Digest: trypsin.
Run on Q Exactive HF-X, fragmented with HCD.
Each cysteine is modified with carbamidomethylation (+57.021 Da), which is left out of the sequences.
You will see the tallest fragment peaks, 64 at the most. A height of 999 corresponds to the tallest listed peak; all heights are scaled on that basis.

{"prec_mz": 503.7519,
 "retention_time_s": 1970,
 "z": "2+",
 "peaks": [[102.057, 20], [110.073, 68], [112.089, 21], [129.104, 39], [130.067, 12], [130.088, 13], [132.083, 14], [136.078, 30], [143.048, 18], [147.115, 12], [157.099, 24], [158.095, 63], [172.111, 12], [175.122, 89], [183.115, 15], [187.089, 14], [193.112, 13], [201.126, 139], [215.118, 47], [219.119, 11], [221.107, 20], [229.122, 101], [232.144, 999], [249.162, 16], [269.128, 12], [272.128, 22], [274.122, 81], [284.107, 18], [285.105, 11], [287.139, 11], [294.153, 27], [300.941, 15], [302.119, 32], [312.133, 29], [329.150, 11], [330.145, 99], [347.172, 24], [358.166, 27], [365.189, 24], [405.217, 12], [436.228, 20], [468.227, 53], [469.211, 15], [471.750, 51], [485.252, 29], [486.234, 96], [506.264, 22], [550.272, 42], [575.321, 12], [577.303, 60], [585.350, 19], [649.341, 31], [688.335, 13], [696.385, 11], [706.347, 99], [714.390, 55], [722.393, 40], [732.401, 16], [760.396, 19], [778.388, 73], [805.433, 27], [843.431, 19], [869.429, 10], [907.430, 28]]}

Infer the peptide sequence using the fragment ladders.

The precursor at m/z 503.7519, charge 2+, has a neutral mass of 1005.489 Da.

y-ion ladder, read starting at the C-terminus, from H2O plus a proton (19.018):
y1 147.115: +128.097 = K
y2 294.153: +147.038 = M(+15.99)
y3 365.189: +71.036 = A
y4 436.228: +71.039 = A
y5 550.272: +114.044 = N
y6 649.341: +99.069 = V
y7 778.388: +129.047 = E
y8 907.430: +129.042 = E
How far from the last y ion to MH+? 99.07 = V

Here is the b series, read from the N-terminus and starting from a proton (1.007):
b2 229.122: +228.115 = possibly D + L/I, or E + V (order not shown)
b3 358.166: +129.044 = E

So the match is VEEVNAAM[Oxidation]K, and its mass works out to 1005.480 Da.

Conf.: almost certain, 99%
Labelled peaks: a2 = 201.13, b2 = 229.12, y7 = 778.39, y7-64 = 714.39, y5 = 550.27, y1-18 = 129.10, y6 = 649.34, y8 = 907.43, y2 = 294.15, b3 = 358.17, y3 = 365.19, imm E = 102.06, y4 = 436.23, y8-64 = 843.43, y1-17 = 130.09, y1 = 147.12